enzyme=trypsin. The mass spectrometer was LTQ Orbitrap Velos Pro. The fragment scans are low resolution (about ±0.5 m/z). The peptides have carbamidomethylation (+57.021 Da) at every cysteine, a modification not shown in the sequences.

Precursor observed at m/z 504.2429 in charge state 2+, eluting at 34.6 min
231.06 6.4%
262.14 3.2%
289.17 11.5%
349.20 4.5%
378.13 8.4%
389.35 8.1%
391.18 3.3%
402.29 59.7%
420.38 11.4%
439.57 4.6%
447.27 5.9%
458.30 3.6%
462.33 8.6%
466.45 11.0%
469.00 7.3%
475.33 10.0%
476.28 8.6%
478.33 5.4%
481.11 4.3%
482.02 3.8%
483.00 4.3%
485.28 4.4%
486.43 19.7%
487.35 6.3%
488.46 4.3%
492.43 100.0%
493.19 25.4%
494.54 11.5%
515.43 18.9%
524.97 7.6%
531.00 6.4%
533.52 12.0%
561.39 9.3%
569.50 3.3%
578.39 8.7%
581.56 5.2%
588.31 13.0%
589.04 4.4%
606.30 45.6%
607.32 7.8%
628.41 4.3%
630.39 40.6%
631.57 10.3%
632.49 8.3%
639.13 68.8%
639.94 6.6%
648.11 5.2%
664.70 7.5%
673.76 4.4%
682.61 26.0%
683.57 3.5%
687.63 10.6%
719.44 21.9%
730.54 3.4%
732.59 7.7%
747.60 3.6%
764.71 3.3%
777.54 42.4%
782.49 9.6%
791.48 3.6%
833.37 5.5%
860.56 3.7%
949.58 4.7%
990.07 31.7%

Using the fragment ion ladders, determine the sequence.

For the precursor at m/z 504.2429 in charge state 2+, the neutral mass is 1006.471 Da.

The y ladder begins at 19.018 (water plus a proton) and is read from the C-terminus:
y2 289.17: +270.15 = possibly N + R
y3 402.29: +113.12 = L/I
y4 515.43: +113.14 = L/I
y5 630.39: +114.96 = D
y6 777.54: +147.15 = F
Beyond the last y ion, up to the whole peptide (MH+): 229.94 = possibly D + D, or E + T, or M + V

From a start of one proton (1.007), the b ions read from the N-terminal end:
b2 231.06: +230.05 = possibly D + D, or E + T, or M + V
b3 378.13: +147.07 = F
b5 606.30: +228.17 = possibly D + L/I, or E + V, or M + P, or N + N
b6 719.44: +113.14 = L/I
b7 833.37: +113.93 = N
The gap from the last b ion to the whole peptide (MH+, less water) is 156.10, which corresponds to R

Putting the steps together: (230.05 Da)FDLLNR. This is not a full sequence. Each L may be isoleucine.

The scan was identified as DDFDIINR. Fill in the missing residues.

The gap of 230.05 is DD, calculated 230.054.
Peptide mass: 1006.472 Da (calculated).

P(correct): 99%
Annotated peaks: 231.06 = b_2; 289.17 = y_2; 378.13 = b_3; 389.35 = y_6²⁺; 402.29 = y_3; 515.43 = y_4; 588.31 = b_5-H2O; 606.30 = b_5; 607.32 = b_5 iso1; 630.39 = y_5; 631.57 = y_5 iso1; 719.44 = b_6; 777.54 = y_6; 833.37 = b_7